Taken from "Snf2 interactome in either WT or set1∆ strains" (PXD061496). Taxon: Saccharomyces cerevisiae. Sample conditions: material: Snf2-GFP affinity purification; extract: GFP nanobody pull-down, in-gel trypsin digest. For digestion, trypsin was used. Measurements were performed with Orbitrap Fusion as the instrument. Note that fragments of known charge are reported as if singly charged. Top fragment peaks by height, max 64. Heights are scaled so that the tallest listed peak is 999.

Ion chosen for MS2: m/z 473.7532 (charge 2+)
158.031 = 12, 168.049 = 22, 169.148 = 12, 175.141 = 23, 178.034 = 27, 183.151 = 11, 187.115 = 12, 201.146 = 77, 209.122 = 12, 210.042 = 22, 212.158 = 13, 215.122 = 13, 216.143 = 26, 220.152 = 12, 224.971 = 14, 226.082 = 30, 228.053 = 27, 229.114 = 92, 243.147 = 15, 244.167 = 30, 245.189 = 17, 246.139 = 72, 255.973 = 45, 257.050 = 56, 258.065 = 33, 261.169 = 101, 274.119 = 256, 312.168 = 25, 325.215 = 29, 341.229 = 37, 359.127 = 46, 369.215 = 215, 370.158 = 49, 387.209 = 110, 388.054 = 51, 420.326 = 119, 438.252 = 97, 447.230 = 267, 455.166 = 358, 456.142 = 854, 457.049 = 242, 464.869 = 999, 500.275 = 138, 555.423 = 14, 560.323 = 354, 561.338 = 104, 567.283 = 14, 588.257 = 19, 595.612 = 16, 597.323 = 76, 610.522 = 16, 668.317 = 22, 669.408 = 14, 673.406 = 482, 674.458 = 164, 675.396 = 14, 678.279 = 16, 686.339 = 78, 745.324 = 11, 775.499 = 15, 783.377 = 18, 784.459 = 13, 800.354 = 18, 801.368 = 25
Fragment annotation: y(3) +WNK at 447.230, y(4) +L at 560.323, y(5) +L at 673.406, b(4) at 500.275, y(2)-H2O at 243.147, b(6)-NH3 at 783.377
Interpretation: [+57.0215]-DTLLWNK
Posterior probability: 0.50
Not ruled out: D[+57.0215]TLLWNK (0.20); other (0.30)
Precursor neutral mass: 945.492 Da